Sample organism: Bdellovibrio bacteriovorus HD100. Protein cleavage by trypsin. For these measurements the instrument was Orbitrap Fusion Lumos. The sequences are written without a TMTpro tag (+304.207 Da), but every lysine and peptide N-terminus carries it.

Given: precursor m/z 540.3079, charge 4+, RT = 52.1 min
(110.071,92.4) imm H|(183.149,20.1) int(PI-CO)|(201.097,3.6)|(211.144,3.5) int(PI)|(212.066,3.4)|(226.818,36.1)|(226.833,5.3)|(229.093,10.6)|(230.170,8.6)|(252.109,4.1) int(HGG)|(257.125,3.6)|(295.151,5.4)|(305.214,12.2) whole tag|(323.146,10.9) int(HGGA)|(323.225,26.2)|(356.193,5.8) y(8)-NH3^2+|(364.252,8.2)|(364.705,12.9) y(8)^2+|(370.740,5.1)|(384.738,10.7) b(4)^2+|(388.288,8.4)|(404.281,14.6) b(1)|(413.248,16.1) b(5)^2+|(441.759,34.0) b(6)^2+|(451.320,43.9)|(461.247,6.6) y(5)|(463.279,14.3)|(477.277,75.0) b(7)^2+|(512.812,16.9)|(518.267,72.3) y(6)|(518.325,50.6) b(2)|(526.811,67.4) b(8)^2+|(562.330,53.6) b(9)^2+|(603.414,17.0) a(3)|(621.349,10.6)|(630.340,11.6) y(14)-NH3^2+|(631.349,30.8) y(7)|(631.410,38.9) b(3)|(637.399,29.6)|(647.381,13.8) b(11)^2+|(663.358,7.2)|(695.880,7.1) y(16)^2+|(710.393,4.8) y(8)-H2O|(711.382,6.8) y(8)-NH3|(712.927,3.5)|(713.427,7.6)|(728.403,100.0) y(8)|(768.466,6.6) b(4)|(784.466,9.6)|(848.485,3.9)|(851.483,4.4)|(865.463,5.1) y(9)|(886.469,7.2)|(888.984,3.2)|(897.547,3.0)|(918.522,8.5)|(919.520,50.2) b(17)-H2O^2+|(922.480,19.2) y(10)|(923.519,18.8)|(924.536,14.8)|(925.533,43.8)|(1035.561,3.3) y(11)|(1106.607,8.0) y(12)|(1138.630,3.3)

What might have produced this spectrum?
VNIHGGAVAIGHPIGASGAR
Posterior probability: 99%

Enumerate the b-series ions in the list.
b1, b2, b3, b4, b5, b6, b7, b8, b9 and b11.